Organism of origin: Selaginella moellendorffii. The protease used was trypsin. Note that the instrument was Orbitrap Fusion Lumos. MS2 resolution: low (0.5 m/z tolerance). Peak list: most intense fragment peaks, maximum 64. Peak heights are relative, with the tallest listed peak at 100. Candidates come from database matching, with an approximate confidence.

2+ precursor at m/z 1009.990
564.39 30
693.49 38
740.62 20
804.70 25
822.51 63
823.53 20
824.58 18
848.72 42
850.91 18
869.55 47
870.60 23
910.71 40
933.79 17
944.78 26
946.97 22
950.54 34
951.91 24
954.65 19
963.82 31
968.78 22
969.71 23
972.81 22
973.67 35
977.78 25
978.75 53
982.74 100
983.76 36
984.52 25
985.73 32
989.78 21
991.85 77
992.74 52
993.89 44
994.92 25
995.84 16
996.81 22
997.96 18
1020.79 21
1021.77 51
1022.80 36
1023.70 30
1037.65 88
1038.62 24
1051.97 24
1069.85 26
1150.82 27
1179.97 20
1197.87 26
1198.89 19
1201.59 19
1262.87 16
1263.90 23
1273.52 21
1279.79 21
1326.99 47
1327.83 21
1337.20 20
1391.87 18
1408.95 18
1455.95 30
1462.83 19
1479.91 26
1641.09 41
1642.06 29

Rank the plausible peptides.
ALEIIAEELSQEENAGM[Oxidation]R
Est. probability: 0.99

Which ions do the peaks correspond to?
y(5) = 564.39; y(6) = 693.49; b(7) = 740.62; y(7) = 822.51; y(7) isotope = 823.53; b(8) = 869.55; b(8) isotope = 870.60; y(8) = 950.54; b(9) = 982.74; b(9) isotope = 983.76; y(9) = 1037.65; y(9) isotope = 1038.62; b(10) = 1069.85; y(10) = 1150.82; b(11) = 1197.87; b(11) isotope = 1198.89; y(11) = 1279.79; b(12) = 1326.99; b(12) isotope = 1327.83; b(13) = 1455.95; y(13)-NH3 = 1462.83; y(13) = 1479.91; b(15) = 1641.09; b(15) isotope = 1642.06

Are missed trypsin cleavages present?
There are none.